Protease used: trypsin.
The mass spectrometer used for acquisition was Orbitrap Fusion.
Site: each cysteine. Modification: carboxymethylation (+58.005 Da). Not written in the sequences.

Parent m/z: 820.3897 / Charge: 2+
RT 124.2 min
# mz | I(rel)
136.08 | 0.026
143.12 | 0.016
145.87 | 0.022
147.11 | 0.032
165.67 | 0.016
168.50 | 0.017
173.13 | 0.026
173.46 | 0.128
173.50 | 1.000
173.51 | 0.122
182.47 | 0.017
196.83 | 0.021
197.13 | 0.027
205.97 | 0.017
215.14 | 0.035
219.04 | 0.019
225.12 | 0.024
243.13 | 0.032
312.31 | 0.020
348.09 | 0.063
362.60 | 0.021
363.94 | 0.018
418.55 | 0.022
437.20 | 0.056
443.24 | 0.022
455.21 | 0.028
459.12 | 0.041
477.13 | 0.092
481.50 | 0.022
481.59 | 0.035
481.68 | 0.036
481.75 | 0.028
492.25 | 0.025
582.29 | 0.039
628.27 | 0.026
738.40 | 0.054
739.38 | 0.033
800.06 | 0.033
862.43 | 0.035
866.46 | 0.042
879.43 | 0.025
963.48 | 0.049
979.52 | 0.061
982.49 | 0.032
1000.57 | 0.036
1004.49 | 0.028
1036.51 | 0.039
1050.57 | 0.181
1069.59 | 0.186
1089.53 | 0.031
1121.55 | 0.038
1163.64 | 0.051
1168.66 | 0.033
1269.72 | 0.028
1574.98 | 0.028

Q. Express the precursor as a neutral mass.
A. It comes to 1638.765 Da, via (m/z − 1.00728) × 2.

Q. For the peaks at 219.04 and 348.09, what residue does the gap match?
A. Gap: 129.05 | Match: glutamate (E) | Residue mass: 129.04

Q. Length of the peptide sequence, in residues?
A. 14 residues in total.

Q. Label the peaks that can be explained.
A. {"y1 +K": 147.11, "y4 +DMV": 492.25, "y6 +FV": 738.40, "y7 +Q": 866.46, "y8 +I": 979.52, "y9 +A": 1050.57, "y10 +I": 1163.64, "b2 +CG": 219.04, "b3 +E": 348.09, "b4 +E": 477.13, "y8-NH3++": 481.75, "b4-H2O": 459.12}

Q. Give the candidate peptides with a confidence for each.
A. CGEEIAIQFVDMVK
Estimated confidence: 0.99

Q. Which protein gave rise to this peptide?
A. D-3-phosphoglycerate dehydrogenase (PHGDH, A5GFY8), residues 295 to 308; it is shared, with other genes numbering 6.

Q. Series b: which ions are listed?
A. b2, b3 and b4.

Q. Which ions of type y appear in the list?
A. y1, y4, y6, y7, y8, y9 and y10.

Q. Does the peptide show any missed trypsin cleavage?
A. Missed sites: 0.